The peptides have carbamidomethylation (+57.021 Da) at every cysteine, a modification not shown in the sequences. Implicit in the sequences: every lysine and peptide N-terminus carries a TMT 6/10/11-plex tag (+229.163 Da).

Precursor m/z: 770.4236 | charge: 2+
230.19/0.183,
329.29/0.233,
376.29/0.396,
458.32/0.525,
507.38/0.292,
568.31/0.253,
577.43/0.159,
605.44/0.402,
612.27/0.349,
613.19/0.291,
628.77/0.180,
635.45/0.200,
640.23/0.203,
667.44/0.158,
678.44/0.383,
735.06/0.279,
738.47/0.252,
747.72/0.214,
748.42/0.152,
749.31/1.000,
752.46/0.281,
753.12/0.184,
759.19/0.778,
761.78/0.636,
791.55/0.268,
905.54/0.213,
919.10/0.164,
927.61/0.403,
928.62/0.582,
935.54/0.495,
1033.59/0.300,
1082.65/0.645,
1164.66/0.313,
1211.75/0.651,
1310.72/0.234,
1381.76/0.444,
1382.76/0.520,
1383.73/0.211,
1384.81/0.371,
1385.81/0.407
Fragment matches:
* 749.31 = y_4
* 1211.75 = y_7
* 1082.65 = y_6
* 761.78 = prec-H2O^2
* 458.32 = b_2
* 935.54 = y_5
* 605.44 = b_3
* 376.29 = y_1
* 1164.66 = b_7
* 1033.59 = b_6
* 507.38 = y_2
* 791.55 = b_4
* 329.29 = b_1
* 905.54 = b_5
* 635.45 = y_3
* 577.43 = a_3
Candidate sequences:
1) VEFWNQMK [99%]
PTMs: only the fixed ones
Calculated monoisotopic mass: 1538.8321 Da
Bonds covered: 7 of 7
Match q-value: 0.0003
From protein: Transmembrane protein 101 (TMEM101, Q96IK0)
Taxon: Homo sapiens

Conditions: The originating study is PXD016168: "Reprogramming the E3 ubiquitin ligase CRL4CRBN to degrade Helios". Taxonomy: Homo sapiens. The sample: run type: fraction series; strain: Jurkat; material: cells; health: T-cell acute lymphoblastic leukemia cell line; time: 4 hours; tmt channels: vehicle (DMSO) x3, ALV1 1 µM, ALV2 1 µM; fraction: 22. Protease: trypsin. The instrument in this experiment was Orbitrap Fusion Lumos; ions were fragmented by CID. Low-resolution MS/MS; allow 0.5 m/z on fragment masses.